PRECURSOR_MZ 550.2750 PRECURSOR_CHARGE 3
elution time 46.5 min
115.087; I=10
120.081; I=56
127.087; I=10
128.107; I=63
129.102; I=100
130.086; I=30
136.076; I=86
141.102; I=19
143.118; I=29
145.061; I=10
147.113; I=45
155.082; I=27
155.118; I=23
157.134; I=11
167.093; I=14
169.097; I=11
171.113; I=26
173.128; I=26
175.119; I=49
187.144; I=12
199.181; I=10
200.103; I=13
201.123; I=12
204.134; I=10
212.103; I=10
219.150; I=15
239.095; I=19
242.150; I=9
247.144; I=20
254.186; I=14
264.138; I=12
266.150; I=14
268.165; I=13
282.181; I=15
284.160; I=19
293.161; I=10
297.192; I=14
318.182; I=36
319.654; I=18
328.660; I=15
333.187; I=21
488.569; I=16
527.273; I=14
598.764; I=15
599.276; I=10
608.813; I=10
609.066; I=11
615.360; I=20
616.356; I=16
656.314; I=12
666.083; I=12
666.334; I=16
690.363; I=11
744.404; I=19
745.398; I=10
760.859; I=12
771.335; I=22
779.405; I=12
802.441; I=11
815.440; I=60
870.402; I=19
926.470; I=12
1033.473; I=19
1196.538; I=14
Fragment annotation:
y1 +R: 175.119
y3 +GT: 333.187
y4 +H[Carbamidomethyl]: 527.273
y4^2+: 264.138
y5 +E: 656.314
y5^2+: 328.660
y6 +D: 771.335
y7 +V: 870.402
y8 +Y: 1033.473
y9 +Y: 1196.538
y9^2+: 598.764
y12^3+ +PGL: 488.569
y13^2+ +G: 760.859
b6: 616.356
b7 +Y: 779.405
y5-18^2+: 319.654
b2-17: 169.097
b3-17: 266.150
internal GPG: 212.103
internal PGL: 268.165
immonium Y: 136.076
Candidates, best first:
1. KGPGLYYVDEH[Carbamidomethyl]GTR (75%)
2. other (25%)
Precursor neutral mass: 1647.803 Da

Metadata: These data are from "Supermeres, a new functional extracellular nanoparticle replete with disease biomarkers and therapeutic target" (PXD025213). The sample under study is from Homo sapiens. Digest: trypsin. Spectra were acquired by HCD fragmentation; the instrument was Q Exactive Plus.